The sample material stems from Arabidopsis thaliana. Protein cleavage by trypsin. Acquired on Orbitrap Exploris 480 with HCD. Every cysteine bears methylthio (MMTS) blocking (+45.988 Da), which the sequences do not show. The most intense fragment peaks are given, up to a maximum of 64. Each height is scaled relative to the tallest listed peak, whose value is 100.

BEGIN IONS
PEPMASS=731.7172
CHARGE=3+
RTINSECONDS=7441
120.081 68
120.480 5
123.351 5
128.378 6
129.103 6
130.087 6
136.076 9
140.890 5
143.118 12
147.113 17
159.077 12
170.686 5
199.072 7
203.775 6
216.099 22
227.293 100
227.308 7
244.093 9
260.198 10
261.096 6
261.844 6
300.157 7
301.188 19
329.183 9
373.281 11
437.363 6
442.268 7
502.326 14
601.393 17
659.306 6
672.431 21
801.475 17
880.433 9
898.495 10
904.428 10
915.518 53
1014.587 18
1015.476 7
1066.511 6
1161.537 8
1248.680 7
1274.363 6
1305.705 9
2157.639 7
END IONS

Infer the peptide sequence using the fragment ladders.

The precursor ion at m/z 731.7172 carries charge 3+, so its neutral mass is 2192.130 Da.

y series | from C-terminus | start H2O + H+ (19.018):
y1 147.113: +128.095 = K
y2 260.198: +113.085 = L/I
y3 373.281: +113.083 = L/I
y4 502.326: +129.045 = E
y5 601.393: +99.067 = V
y6 672.431: +71.038 = A
y7 801.475: +129.044 = E
y8 915.518: +114.043 = N
y9 1014.587: +99.069 = V
y11 1248.680: +234.093 = a gap that could be A + Y, or F + S, or H + P
y12 1305.705: +57.025 = G
Mass difference, last y ion to MH+: 887.43 = an open gap

With a proton (1.007) as the starting point, the b ladder from the N-terminus reads:
b2 159.077: +158.070 = a gap that could be A + S, or G + T
b3 216.099: +57.022 = G
b4 329.183: +113.084 = L/I
b5 442.268: +113.085 = L/I

From b 442.268, y 1305.705 and the neutral mass: 446.17 = an open gap

Sequence with mass gaps: <gap 158.070>GLL<gap 446.17>G<gap 234.093>VNEAVELLK. Each L may be isoleucine.

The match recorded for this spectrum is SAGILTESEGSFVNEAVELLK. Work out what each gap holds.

SA accounts for the 158.070 gap (calc. 158.069).
TESE accounts for the 446.17 gap (calc. 446.165).
SF accounts for the 234.093 gap (calc. 234.100).
Its calculated mass is 2192.121 Da, and the precursor gives 2192.130.

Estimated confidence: 99%
Assigned peaks:
120.081 immonium F
915.518 y8
216.099 b3
672.431 y6
301.188 a4
1014.587 y9
147.113 y1
801.475 y7
601.393 y5
502.326 y4
159.077 b2
373.281 y3
260.198 y2
898.495 y8-17
1305.705 y12
329.183 b4
244.093 int(NE)
1161.537 b12-18
1248.680 y11
300.157 int(EAV)
442.268 b5
129.103 y1-18
130.087 y1-17